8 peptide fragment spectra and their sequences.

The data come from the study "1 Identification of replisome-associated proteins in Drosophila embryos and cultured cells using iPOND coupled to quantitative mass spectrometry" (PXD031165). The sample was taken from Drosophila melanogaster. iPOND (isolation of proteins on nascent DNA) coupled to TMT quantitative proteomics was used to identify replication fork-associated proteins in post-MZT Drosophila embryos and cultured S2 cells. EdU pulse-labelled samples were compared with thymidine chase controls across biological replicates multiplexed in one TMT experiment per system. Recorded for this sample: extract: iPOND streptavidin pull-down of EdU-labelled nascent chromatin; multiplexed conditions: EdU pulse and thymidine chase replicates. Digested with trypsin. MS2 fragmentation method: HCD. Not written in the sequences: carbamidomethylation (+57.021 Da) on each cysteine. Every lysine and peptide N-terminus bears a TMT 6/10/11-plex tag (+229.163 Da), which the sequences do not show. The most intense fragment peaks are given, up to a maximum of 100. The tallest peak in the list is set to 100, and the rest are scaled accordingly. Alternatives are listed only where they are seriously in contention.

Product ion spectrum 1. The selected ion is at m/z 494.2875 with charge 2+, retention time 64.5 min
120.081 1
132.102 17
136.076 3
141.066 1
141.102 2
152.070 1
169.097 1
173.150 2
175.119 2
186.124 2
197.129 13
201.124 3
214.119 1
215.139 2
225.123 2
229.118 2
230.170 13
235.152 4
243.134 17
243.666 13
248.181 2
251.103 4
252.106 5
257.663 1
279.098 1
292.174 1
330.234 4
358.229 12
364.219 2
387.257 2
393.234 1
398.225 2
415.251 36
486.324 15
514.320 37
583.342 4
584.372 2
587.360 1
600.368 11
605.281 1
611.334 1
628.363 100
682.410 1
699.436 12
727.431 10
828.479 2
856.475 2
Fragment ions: {"y1 +L": 132.102, "b1 +Q": 358.229, "b2 +G": 415.251, "b3 +V": 514.320, "b4 +N": 628.363, "b5 +V": 727.431, "b6 +E": 856.475, "y2-H2O": 243.134, "b2-NH3": 398.225, "b4-NH3": 611.334, "a1": 330.234, "a2": 387.257, "a3": 486.324, "a4": 600.368, "a5": 699.436, "a6": 828.479, "int. VN-CO": 186.124, "int. VE-CO": 201.124, "int. VN": 214.119, "int. VE": 229.118, "tag ion": 230.170}
Candidates, best first:
#1 QGVNVEL (prob. 0.99)
Molecular formula: C40[13C]4H75N10[15N]O14; Protein's organism: Drosophila melanogaster; Measured neutral mass: 986.560 Da

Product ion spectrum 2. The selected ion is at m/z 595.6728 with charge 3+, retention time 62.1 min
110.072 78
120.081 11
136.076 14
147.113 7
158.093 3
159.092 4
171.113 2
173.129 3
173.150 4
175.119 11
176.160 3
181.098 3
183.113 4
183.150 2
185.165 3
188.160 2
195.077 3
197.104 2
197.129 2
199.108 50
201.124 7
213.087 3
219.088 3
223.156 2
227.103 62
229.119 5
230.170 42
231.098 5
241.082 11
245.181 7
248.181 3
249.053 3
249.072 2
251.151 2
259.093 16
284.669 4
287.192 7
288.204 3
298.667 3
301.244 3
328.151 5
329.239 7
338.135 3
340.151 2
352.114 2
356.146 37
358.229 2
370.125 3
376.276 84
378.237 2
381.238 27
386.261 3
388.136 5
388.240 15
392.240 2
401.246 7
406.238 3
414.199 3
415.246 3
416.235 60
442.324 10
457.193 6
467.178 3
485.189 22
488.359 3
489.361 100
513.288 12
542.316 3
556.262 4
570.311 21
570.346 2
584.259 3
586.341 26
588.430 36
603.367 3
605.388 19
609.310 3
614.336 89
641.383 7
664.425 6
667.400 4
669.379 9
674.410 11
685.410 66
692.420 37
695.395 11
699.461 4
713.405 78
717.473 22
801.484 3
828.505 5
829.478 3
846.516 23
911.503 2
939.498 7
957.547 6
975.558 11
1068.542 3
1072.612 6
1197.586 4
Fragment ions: {"y1 +K": 376.276, "y2 +I": 489.361, "y2++": 245.181, "y3 +V": 588.430, "y4 +E": 717.473, "y5 +E": 846.516, "y6 +E": 975.558, "y7 +P": 1072.612, "y8++ +V": 586.341, "b1 +G": 287.192, "b2 +E": 416.235, "b3 +P": 513.288, "b4 +T": 614.336, "b5 +V": 713.405, "b7 +PE": 939.498, "b8 +E": 1068.542, "b9 +E": 1197.586, "y4-H2O": 699.461, "y5-H2O": 828.505, "y5-NH3++": 415.246, "y6-H2O": 957.547, "b5-H2O": 695.395, "a2": 388.240, "a5": 685.410, "a7": 911.503, "int. PT-CO": 171.113, "int. TV-CO": 173.129, "int. PT-H2O": 181.098, "int. TV-H2O": 183.113, "int. VP": 197.129, "int. PT": 199.108, "int. TV": 201.124, "int. EP": 227.103, "int. EV": 229.119, "int. EE-CO": 231.098, "int. EE-H2O": 241.082, "int. EE": 259.093, "int. EPT": 328.151, "int. PEE-H2O": 338.135, "int. PEE": 356.146, "int. EEE-H2O": 370.125, "int. EEE": 388.136, "int. PEEE": 485.189, "int. PEEEV": 584.259, "tag ion": 230.170}
Candidates, best first:
#1 GEPTVPEEEVIK (prob. 0.99)
Molecular formula: C74[13C]8H135N15[15N]2O26; Protein's organism: Drosophila melanogaster; Measured neutral mass: 1783.997 Da

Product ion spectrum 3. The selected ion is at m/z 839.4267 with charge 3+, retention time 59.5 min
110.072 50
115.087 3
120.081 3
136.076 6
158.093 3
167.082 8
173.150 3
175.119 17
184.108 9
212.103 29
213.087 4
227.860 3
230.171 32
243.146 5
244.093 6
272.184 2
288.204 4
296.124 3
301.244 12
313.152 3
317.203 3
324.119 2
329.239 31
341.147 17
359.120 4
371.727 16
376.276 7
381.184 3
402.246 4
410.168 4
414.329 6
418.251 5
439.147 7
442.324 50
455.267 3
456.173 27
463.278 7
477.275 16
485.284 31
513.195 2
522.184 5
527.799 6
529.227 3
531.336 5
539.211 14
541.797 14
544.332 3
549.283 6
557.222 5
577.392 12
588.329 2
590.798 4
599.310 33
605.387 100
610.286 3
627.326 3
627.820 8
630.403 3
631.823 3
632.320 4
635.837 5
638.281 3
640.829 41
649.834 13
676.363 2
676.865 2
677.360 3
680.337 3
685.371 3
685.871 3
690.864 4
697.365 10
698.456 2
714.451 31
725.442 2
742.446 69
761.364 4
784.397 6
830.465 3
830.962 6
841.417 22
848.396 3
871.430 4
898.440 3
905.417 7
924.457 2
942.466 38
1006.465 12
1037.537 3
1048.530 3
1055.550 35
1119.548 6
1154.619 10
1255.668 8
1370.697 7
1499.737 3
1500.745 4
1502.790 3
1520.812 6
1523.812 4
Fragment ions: {"y1 +R": 175.119, "y2 +I": 288.204, "y3 +N": 402.246, "y4 +M[Oxidation]": 549.283, "y6 +PD": 761.364, "y6++": 381.184, "y7 +S": 848.396, "y8 +G": 905.417, "y9 +T": 1006.465, "y10 +I": 1119.548, "b1 +V": 329.239, "b2 +I": 442.324, "b3 +Y": 605.387, "b4 +H": 742.446, "b4++": 371.727, "b6++ +PN": 477.275, "b7++ +E": 541.797, "b8++ +D": 599.310, "b9++ +T": 649.834, "y1-NH3": 158.093, "y4-CH4SO": 485.284, "y6-CH4SO": 697.365, "y7-CH4SO": 784.397, "y8-CH4SO": 841.417, "y9-CH4SO": 942.466, "y10-CH4SO": 1055.550, "y11-CH4SO": 1154.619, "y12-CH4SO": 1255.668, "y13-CH4SO": 1370.697, "y14-CH4SO": 1499.737, "b8-NH3++": 590.798, "b9-H2O++": 640.829, "a1": 301.244, "a2": 414.329, "a3": 577.392, "a4": 714.451, "int. PN-CO": 184.108, "int. PN": 212.103, "int. PD": 213.087, "int. NE": 244.093, "int. PNE": 341.147, "int. NED": 359.120, "int. PNED": 456.173, "int. PNEDT": 557.222, "H immonium": 110.072, "Y immonium": 136.076, "tag ion": 230.171, "y14-CH4SO M+1": 1500.745}
Candidates, best first:
#1 VIYHPNEDTVITGSPDM[Oxidation]NIR (prob. 0.99)
Molecular formula: C106[13C]4H175N28[15N]O36S; Protein's organism: Drosophila melanogaster; Measured neutral mass: 2515.258 Da

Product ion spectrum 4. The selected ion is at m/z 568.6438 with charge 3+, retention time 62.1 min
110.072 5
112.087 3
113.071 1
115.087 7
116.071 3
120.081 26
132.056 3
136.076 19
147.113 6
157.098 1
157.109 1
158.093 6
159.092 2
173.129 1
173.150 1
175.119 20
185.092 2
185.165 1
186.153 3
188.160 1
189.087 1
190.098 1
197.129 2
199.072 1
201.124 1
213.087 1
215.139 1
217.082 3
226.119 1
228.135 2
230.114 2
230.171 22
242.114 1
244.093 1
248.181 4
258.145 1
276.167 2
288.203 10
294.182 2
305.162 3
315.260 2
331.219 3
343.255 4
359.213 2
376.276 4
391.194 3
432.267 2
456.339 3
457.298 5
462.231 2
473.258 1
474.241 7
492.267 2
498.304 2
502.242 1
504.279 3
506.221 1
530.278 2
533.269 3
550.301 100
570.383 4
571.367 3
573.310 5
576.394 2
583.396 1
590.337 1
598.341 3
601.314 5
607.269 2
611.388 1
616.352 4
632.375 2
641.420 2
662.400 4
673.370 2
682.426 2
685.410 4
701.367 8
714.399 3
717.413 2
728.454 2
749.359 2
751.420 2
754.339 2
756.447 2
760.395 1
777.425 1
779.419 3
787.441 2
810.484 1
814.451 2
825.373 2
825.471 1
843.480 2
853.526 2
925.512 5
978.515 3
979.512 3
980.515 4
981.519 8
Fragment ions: {"y1 +R": 175.119, "y2 +T": 276.167, "y4 +GE": 462.231, "y5 +A": 533.269, "y7 +NL": 760.395, "b1 +L": 343.255, "b2 +L": 456.339, "b3 +N": 570.383, "b4 +A": 641.420, "b5 +S": 728.454, "y1-H2O": 157.109, "y1-NH3": 158.093, "a1": 315.260, "R-NH3 immonium": 112.087, "tag ion": 230.171}
Candidates, best first:
#1 LLNASSENLAGETR (prob. 0.90)
Molecular formula: C68[13C]4H123N20[15N]O26; Protein's organism: Drosophila melanogaster; Measured neutral mass: 1702.910 Da

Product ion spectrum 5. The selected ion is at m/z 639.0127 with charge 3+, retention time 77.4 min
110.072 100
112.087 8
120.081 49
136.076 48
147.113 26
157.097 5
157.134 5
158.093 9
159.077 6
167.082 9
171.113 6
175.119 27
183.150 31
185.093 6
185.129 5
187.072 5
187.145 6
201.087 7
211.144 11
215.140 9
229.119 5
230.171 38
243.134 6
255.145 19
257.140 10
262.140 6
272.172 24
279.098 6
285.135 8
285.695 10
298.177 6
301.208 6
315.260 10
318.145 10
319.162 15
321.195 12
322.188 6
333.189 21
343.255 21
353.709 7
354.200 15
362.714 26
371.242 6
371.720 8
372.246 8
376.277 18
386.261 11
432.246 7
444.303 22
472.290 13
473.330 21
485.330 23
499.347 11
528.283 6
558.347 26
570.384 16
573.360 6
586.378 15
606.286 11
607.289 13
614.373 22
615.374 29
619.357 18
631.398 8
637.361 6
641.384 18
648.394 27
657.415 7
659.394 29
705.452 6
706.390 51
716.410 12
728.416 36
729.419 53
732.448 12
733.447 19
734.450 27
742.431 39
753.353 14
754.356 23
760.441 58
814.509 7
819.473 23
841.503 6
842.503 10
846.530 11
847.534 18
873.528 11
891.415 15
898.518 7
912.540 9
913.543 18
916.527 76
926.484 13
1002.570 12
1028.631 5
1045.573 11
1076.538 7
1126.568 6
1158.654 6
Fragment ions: {"y1 +R": 175.119, "y3 +AS": 333.189, "y6 +TGD": 606.286, "y7 +F": 753.353, "b2 +GV": 386.261, "b3 +L": 499.347, "b4 +D": 614.373, "b5 +N": 728.416, "b6 +I": 841.503, "b7 +A": 912.540, "y1-NH3": 158.093, "a4": 586.378, "H immonium": 110.072, "R-NH3 immonium": 112.087, "F immonium": 120.081, "tag ion": 230.171}
Candidates, best first:
#1 GVLDNIALHFTGDASR (prob. 0.99)
Molecular formula: C81[13C]4H136N23[15N]O26; Protein's organism: Drosophila melanogaster; Measured neutral mass: 1914.016 Da

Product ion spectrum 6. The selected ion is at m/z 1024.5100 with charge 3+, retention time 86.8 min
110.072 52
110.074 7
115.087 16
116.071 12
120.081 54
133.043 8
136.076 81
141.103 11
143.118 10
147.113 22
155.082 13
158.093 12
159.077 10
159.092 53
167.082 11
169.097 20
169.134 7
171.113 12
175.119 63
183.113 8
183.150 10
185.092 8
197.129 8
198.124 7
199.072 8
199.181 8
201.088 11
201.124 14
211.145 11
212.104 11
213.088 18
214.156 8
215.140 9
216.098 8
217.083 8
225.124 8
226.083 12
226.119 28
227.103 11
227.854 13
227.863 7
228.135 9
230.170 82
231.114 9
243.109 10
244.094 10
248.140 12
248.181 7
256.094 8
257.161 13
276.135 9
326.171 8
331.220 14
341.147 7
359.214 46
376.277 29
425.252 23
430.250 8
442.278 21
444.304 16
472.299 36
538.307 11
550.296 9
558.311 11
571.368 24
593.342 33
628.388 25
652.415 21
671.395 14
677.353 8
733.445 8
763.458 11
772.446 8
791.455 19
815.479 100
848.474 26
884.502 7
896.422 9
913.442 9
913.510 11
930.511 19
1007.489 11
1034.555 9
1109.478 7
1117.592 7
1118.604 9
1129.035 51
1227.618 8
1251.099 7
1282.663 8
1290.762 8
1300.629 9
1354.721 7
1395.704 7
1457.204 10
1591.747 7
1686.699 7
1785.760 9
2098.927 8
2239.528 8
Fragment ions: {"y1 +R": 175.119, "y4 +PAV": 442.278, "y6 +PL": 652.415, "y7 +Y": 815.479, "y8 +D": 930.511, "y10++ +RV": 593.342, "y22++": 1251.099, "y23++ +V": 1300.629, "b1 +E": 359.214, "b2 +I": 472.299, "b3 +V": 571.368, "b4 +G": 628.388, "b5 +Y": 791.455, "b6 +G": 848.474, "b7 +W": 1034.555, "b18++": 1129.035, "y1-NH3": 158.093, "y2-NH3": 257.161, "y4-NH3": 425.252, "y12-NH3": 1354.721, "a1": 331.220, "a2": 444.304, "a5": 763.458, "int. PA-CO": 141.103, "int. AV-CO": 143.118, "int. GT": 159.077, "int. PA": 169.097, "int. AV": 171.113, "int. PL-CO": 183.150, "int. PL": 211.145, "C(cam) immonium": 133.043, "Y immonium": 136.076, "W immonium": 159.092, "tag ion": 230.170}
Candidates, best first:
#1 EIVGYGWNGTACYADRVDYPLPAVR (prob. 0.99)
Molecular formula: C136[13C]4H208N35[15N]O40S; Protein's organism: Drosophila melanogaster; Measured neutral mass: 3070.508 Da

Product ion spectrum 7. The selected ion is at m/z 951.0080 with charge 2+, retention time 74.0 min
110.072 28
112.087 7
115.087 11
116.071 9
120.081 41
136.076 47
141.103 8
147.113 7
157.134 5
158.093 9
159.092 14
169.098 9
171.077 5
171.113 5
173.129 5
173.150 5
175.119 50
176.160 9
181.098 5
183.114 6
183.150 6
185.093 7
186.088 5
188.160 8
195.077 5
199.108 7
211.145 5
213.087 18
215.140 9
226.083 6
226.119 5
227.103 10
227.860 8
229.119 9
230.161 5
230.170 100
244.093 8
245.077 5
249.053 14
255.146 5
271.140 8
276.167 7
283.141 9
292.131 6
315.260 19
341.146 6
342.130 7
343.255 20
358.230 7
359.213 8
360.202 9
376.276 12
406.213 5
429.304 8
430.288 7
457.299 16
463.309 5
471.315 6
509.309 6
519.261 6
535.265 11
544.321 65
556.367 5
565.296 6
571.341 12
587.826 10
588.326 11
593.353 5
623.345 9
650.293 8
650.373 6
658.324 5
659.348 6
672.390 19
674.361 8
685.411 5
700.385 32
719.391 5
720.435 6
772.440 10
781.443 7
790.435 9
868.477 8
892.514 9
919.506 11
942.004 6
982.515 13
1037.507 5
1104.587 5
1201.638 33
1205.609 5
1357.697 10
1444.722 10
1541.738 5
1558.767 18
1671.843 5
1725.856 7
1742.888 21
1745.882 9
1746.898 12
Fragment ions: {"y1 +R": 175.119, "y6": 544.321, "y7 +D": 659.348, "y8 +L": 772.440, "y9 +F": 919.506, "y11 +AN": 1104.587, "y12 +P": 1201.638, "y15 +GGE": 1444.722, "y16 +N": 1558.767, "b1 +L": 343.255, "b2 +N": 457.299, "b4 +GG": 571.341, "b5 +E": 700.385, "b7 +PA": 868.477, "b8 +N": 982.515, "b11 +FLD": 1357.697, "y1-NH3": 158.093, "y16-NH3": 1541.738, "a1": 315.260, "a2": 429.304, "a5": 672.390, "precursor-H2O++": 942.004, "int. GGE-H2O": 226.083, "int. GGE": 244.093, "int. VGGG": 271.140, "int. PAN": 283.141, "int. GGEP": 341.146, "int. PANFLD": 658.324, "R-NH3 immonium": 112.087, "F immonium": 120.081, "tag ion": 230.170}
Candidates, best first:
#1 LNGGEPANFLDVGGGVR (prob. 0.99)
Molecular formula: C80[13C]4H134N23[15N]O26; Measured neutral mass: 1900.001 Da

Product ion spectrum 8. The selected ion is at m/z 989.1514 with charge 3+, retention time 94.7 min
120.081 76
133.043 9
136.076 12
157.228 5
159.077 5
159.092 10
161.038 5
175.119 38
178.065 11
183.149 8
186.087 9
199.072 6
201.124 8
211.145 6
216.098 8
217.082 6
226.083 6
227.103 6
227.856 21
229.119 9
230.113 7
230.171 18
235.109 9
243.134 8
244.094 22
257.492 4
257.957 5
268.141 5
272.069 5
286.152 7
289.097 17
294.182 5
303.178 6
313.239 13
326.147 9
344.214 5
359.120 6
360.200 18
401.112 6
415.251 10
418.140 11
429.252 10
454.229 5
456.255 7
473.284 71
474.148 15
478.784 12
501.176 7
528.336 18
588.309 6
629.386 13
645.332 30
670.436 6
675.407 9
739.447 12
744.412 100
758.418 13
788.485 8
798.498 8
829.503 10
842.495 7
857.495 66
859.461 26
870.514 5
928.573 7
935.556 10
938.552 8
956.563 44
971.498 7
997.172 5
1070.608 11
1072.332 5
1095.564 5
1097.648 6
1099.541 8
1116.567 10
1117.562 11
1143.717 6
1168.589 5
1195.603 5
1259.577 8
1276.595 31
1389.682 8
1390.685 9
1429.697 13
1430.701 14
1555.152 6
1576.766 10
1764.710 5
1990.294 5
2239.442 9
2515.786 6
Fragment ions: {"y1 +R": 175.119, "y2 +Q": 303.178, "y3 +G": 360.200, "y4 +L": 473.284, "y5 +D": 588.309, "y6 +G": 645.332, "y7 +L": 758.418, "y8 +T": 859.461, "y10 +QE": 1116.567, "y11 +C": 1276.595, "y12 +I": 1389.682, "b1 +N": 344.214, "b2 +A": 415.251, "b3 +L": 528.336, "b4 +T": 629.386, "b5 +D": 744.412, "b6 +L": 857.495, "b7 +V": 956.563, "b8 +N": 1070.608, "b11 +EDD": 1429.697, "b12 +F": 1576.766, "y2-NH3": 286.152, "y4-NH3": 456.255, "y10-NH3": 1099.541, "y11-NH3": 1259.577, "b7-H2O": 938.552, "a6": 829.503, "a7": 928.573, "int. GQ": 186.087, "int. TD-H2O": 199.072, "int. DL-CO": 201.124, "int. NE-CO": 216.098, "int. TD": 217.082, "int. NE-H2O": 226.083, "int. DL": 229.119, "int. NE": 244.094, "int. CQ": 289.097, "int. NED": 359.120, "int. CQE": 418.140, "int. NEDD": 474.148, "F immonium": 120.081, "C(cam) immonium": 133.043, "tag ion": 230.171, "y10 M+1": 1117.562, "y12 M+1": 1390.685, "b11 M+1": 1430.701}
Candidates, best first:
#1 NALTDLVNEDDFICQETLGDLGQR (prob. 0.99)
Molecular formula: C122[13C]4H202N33[15N]O46S; Protein's organism: Drosophila melanogaster; Measured neutral mass: 2964.432 Da